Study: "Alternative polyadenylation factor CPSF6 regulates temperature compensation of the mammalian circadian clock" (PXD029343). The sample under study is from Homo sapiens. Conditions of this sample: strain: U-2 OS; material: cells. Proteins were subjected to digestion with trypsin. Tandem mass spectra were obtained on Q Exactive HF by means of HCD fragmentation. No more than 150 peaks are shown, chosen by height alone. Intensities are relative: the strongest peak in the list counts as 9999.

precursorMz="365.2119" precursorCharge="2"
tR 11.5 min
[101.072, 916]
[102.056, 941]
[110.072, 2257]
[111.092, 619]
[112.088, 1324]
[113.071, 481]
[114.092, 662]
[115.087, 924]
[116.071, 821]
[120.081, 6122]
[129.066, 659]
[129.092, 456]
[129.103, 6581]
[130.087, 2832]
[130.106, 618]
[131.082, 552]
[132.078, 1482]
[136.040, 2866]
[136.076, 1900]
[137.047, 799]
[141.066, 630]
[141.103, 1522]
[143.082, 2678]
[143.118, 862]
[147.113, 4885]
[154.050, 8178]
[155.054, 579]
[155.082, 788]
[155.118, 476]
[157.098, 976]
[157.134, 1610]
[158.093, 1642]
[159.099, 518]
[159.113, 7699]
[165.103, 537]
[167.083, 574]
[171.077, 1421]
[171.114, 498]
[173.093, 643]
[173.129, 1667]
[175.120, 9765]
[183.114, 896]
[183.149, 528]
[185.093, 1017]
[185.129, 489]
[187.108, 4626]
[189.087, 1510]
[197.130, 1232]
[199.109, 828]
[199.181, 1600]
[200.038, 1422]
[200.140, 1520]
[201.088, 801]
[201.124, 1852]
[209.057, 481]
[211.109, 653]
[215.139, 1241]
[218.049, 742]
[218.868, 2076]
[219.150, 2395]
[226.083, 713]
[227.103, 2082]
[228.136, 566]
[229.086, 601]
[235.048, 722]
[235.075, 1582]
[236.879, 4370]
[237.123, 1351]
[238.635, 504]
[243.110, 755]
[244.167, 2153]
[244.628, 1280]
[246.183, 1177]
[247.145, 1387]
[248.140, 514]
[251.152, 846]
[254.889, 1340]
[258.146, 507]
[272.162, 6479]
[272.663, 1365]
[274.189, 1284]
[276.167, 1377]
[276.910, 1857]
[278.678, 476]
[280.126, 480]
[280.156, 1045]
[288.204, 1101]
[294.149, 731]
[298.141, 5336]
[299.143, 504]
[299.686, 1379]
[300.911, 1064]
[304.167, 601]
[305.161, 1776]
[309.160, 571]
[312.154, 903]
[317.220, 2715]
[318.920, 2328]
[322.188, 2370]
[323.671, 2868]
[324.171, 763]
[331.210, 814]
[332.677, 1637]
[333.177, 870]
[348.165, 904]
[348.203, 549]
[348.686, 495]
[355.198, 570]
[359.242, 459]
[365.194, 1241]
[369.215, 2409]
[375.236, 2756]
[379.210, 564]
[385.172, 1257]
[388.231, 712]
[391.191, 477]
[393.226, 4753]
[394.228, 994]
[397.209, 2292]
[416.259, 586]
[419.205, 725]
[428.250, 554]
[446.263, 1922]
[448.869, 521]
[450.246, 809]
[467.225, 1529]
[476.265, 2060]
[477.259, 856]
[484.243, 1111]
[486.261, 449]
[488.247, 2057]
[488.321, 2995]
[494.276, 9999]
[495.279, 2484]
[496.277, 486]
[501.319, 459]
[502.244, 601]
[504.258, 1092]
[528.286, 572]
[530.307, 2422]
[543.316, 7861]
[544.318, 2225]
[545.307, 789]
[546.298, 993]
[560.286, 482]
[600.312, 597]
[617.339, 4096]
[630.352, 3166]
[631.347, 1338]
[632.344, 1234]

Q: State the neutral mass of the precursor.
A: 728.409 Da. Working: subtract the proton mass 1.00728 from the m/z, then multiply by 2.

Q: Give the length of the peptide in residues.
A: The peptide has 7 residues.

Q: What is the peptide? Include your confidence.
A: VSPEAVK [0.99]

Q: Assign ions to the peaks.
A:
m/z 147.113: y1
m/z 246.183: y2
m/z 317.220: y3
m/z 446.263: y4
m/z 543.316: y5
m/z 272.162: y5++
m/z 630.352: y6
m/z 187.108: b2
m/z 484.243: b5
m/z 129.103: y1-H2O
m/z 130.087: y1-NH3
m/z 428.250: y4-H2O
m/z 159.113: a2
m/z 298.141: internal PEA
m/z 385.172: internal SPEA
m/z 397.209: internal PEAV
m/z 102.056: immonium E
m/z 130.106: y1-H2O M+1
m/z 272.663: y5++ M+1
m/z 299.143: internal PEA M+1
m/z 544.318: y5 M+1

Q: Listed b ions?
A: b2 and b5.